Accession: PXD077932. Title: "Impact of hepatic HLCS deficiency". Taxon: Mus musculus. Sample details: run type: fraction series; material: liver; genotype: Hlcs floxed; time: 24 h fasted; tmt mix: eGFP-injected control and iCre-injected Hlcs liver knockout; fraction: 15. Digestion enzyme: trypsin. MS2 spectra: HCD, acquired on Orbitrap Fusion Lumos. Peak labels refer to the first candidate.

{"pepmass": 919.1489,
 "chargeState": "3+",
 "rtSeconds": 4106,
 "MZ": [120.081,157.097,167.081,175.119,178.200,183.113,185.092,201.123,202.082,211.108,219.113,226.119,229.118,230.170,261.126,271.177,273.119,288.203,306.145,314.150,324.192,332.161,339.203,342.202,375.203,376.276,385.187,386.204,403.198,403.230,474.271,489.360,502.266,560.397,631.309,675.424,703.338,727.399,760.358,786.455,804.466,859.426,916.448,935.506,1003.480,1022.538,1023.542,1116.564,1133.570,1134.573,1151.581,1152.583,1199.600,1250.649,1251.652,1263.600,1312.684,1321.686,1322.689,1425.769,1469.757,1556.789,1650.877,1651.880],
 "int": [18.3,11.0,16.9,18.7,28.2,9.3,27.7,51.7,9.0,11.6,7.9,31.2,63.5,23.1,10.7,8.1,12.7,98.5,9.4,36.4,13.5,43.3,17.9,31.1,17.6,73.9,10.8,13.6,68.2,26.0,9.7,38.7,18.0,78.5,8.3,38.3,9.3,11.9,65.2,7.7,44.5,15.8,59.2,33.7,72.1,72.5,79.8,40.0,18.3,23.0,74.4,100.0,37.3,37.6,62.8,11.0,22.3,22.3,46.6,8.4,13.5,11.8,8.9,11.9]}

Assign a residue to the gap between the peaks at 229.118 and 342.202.
The peaks are 113.084 apart, matching leucine or isoleucine (L/I) with residue mass 113.084.

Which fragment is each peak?
175.119 → y(1)
201.123 → a(2)
202.082 → int SGG
211.108 → b(2)-H2O
229.118 → b(2)
271.177 → y(2)-NH3
273.119 → int SGGA
288.203 → y(2)
324.192 → b(3)-H2O
339.203 → int PQL
342.202 → b(3)
386.204 → y(3)-NH3
403.230 → y(3)
502.266 → int QLLM[Oxidation]
703.338 → y(6)
727.399 → b(8)
760.358 → y(7)
859.426 → y(8)
916.448 → y(9)
1003.480 → y(10)
1023.542 → b(11)-H2O
1116.564 → y(11)
1199.600 → y(12)-CH4SO
1263.600 → y(12)
1312.684 → y(13)-CH4SO
1425.769 → y(14)-CH4SO
1650.877 → y(16)-CH4SO
1651.880 → y(16)-CH4SO isotope

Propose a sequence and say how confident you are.
EVILSGGAINSPQLLM[Oxidation]LSGVGNADDLR (99%)

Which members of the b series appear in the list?
b2, b3 and b8.

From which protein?
Choline dehydrogenase, mitochondrial (Chdh, Q8BJ64), residues 293 to 319.

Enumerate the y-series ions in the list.
y1, y2, y3, y6, y7, y8, y9, y10, y11 and y12.

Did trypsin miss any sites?
Missed sites: 0.